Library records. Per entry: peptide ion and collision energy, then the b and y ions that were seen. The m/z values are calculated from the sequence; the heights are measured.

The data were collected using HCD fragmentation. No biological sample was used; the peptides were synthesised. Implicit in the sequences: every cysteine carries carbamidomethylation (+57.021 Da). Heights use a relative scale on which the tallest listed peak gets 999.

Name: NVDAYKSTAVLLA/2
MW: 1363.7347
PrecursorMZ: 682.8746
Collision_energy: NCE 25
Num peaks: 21
203.139 679 y2
214.119 370 b2
316.223 130 y3
329.146 110 b3
400.183 110 b4
415.292 10 y4
475.733 120 b9++
525.267 579 b10++
563.246 140 b5
581.809 480 b11++
638.351 90 b12++
691.341 40 b6
778.373 20 b7
802.503 40 y8
879.421 30 b8
950.458 310 b9
965.567 50 y9
1036.604 30 y10
1049.526 999 b10
1151.631 180 y11
1162.610 959 b11

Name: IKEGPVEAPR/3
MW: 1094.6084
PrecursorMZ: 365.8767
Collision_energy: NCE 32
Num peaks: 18
136.589 60 y2++
172.108 30 y3++
175.119 300 y1
242.186 40 b2
263.155 60 b5++
272.172 390 y2
334.690 30 y6++
343.209 579 y3
371.229 10 b3
428.250 90 b4
472.251 999 y4
491.769 110 y9++
525.303 20 b5
571.320 150 y5
624.372 30 b6
668.373 40 y6
725.394 170 y7
854.437 90 y8

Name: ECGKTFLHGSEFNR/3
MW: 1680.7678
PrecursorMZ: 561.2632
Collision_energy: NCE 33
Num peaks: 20
175.119 80 y1
289.162 30 y2
290.081 50 b2
423.696 450 y7++
436.230 90 y3
480.238 60 y8++
553.773 50 y9++
565.273 70 y4
604.296 190 y10++
652.305 200 y5
668.344 50 y11++
696.855 280 y12++
709.326 999 y6
723.313 20 b6
776.870 50 y13++
836.397 20 b7
846.385 290 y7
959.469 60 y8
1106.538 30 y9
1207.585 30 y10

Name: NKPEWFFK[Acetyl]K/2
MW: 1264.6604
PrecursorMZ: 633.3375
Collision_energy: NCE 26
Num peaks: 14
147.113 30 y1
243.145 180 b2
317.218 40 y2
464.287 40 y3
469.241 10 b4
512.269 150 y7++
576.316 70 y8++
611.355 40 y4
797.434 60 y5
802.388 10 b6
926.477 30 y6
949.457 10 b7
1023.530 999 y7
1119.562 20 b8

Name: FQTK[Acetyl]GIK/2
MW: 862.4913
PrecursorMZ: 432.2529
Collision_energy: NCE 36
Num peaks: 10
147.113 719 y1
244.166 10 y4++
260.197 150 y2
276.134 200 b2
317.218 749 y3
377.182 20 b3
487.324 460 y4
547.287 70 b4
588.372 999 y5
716.430 240 y6

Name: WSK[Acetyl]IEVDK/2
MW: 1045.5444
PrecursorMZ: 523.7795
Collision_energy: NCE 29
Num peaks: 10
147.113 250 y1
262.140 310 y2
274.119 130 b2
361.208 200 y3
387.224 50 y6++
444.224 100 b3
490.251 290 y4
603.335 370 y5
773.440 480 y6
860.472 999 y7

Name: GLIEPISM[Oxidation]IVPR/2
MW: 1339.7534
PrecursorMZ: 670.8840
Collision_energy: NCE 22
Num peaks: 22
171.113 60 b2
175.119 10 y1
272.172 370 y2
284.197 350 b3
371.240 70 y3
413.239 420 b4
464.768 579 y8++
484.324 30 y4
510.292 20 b5
529.289 200 y9++
585.831 140 y10++
623.376 40 b6
631.360 30 y5
710.408 20 b7
718.392 80 y6
831.476 30 y7
857.444 10 b8
928.528 999 y8
970.528 40 b9
1057.571 210 y9
1069.596 160 b10
1170.655 30 y10

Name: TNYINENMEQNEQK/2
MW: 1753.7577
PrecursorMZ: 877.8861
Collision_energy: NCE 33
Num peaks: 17
147.113 40 y1
216.098 999 b2
275.171 70 y2
379.161 589 b3
404.214 40 y3
492.245 40 b4
518.257 170 y4
606.288 20 b5
646.315 120 y5
735.331 20 b6
775.358 150 y6
906.399 100 y7
1020.441 180 y8
1149.484 120 y9
1263.527 350 y10
1376.611 110 y11
1539.674 30 y12

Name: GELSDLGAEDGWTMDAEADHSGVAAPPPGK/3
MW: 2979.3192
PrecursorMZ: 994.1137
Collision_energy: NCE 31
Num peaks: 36
147.113 20 y1
187.071 160 b2
204.134 20 y2
300.155 130 b3
301.187 170 y3
387.187 30 b4
398.240 490 y4
495.293 999 y5
502.214 90 b5
509.277 10 y11++
566.330 80 y6
615.298 40 b6
637.367 40 y7
672.320 10 b7
702.349 20 y15++
743.357 20 b8
759.863 10 y16++
793.457 30 y9
825.383 30 y17++
875.907 60 y18++
880.489 40 y10
968.947 20 y19++
997.457 50 y20++
1017.548 50 y11
1054.971 50 y21++
1119.492 30 y22++
1132.575 30 y12
1155.011 20 y23++
1183.521 80 y24++
1203.612 40 y13
1240.063 20 y25++
1332.654 30 y14
1403.691 30 y15
1518.718 30 y16
1649.759 20 y17
1750.807 30 y18

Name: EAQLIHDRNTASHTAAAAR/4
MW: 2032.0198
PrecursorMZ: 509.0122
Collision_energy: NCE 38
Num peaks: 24
175.119 490 y1
201.087 50 b2
246.156 50 y2
317.193 180 y3
329.146 80 b3
349.191 100 y7++
388.230 749 y4
392.707 20 y8++
442.230 100 b4
447.892 30 y13+++
459.267 999 y5
478.749 40 y10++
493.578 140 y14+++
531.273 110 y15+++
560.315 939 y6
613.821 160 y12++
671.335 140 y13++
697.374 110 y7
739.864 280 y14++
784.406 110 y8
796.406 110 y15++
852.948 40 y16++
855.443 40 y9
956.491 40 y10

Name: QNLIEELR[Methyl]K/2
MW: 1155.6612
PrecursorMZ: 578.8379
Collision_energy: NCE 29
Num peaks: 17
147.113 30 y1
243.109 310 b2
317.230 50 y2
356.193 260 b3
401.245 130 y6++
430.314 180 y3
457.787 110 y7++
469.277 50 b4
505.785 220 b8++
514.809 110 y8++
559.356 270 y4
598.320 10 b5
688.399 999 y5
801.483 639 y6
914.567 430 y7
1010.563 10 b8
1028.610 90 y8

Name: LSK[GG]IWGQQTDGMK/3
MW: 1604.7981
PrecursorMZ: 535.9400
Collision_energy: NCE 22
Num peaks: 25
147.113 230 y1
201.123 270 b2
335.175 90 y3
340.158 100 y6++
371.716 120 b5++
400.227 90 b6++
404.187 80 y7++
432.698 140 y8++
443.261 180 b3
464.256 150 b7++
525.737 390 y9++
528.285 100 b8++
551.249 360 y5
556.345 300 b4
582.279 110 y10++
679.308 629 y6
703.348 719 y11++
730.354 90 b12++
742.425 220 b5
746.864 999 y12++
799.446 120 b6
807.367 120 y7
864.388 290 y8
927.505 50 b7
1050.467 100 y9

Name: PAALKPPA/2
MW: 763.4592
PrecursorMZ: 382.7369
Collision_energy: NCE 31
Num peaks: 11
169.097 180 b2
187.108 230 y2
240.134 150 b3
284.160 999 y3
289.687 50 b6++
353.218 30 b4
412.255 50 y4
481.313 50 b5
578.366 20 b6
596.377 40 y6
667.414 40 y7

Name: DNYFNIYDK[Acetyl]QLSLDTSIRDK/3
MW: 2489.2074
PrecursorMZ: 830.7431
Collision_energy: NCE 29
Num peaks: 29
147.113 100 y1
230.077 999 b2
360.206 10 y6++
393.140 340 b3
418.241 90 y3
517.777 20 y9++
531.325 30 y4
540.209 50 b4
574.320 30 y10++
618.357 90 y5
638.349 20 y11++
654.252 20 b5
719.405 240 y6
723.402 240 y12++
767.336 70 b6
780.915 190 y13++
834.432 180 y7
862.447 769 y14++
918.989 260 y15++
947.516 120 y8
976.010 559 y16++
1034.548 390 y9
1049.544 470 y17++
1131.076 150 y18++
1147.632 230 y10
1275.690 120 y11
1445.796 50 y12
1560.823 50 y13
1723.886 40 y14